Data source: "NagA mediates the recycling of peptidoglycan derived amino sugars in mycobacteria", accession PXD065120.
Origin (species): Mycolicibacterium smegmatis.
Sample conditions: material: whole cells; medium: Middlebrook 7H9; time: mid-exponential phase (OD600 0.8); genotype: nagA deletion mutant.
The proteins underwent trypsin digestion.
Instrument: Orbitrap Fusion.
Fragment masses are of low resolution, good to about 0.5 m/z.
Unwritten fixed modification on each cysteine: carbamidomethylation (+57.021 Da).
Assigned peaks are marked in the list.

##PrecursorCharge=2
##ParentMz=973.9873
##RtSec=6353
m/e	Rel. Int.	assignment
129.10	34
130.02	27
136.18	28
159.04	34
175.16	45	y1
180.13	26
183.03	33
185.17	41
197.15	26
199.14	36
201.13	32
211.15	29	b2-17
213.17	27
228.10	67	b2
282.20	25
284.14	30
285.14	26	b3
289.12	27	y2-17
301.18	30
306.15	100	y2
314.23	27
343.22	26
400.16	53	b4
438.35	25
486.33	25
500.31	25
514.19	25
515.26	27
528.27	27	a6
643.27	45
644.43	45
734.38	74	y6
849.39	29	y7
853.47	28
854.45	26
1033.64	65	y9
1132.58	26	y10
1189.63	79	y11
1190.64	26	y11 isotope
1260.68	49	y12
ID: VQGDVGMAGVAIDSILDMR
Reliability: 99%
Precursor mass error: -0.0 ppm; Share of listed intensity explained: 49%; Bond coverage: 11 of 18; Protein: Probable methylmalonyl-CoA mutase large subunit (MSMEG_3159, A0QX36); Protein positions: 149-167; Stretches of unproven order: V1-Q2, V5-M7, A11-I12, S14-D17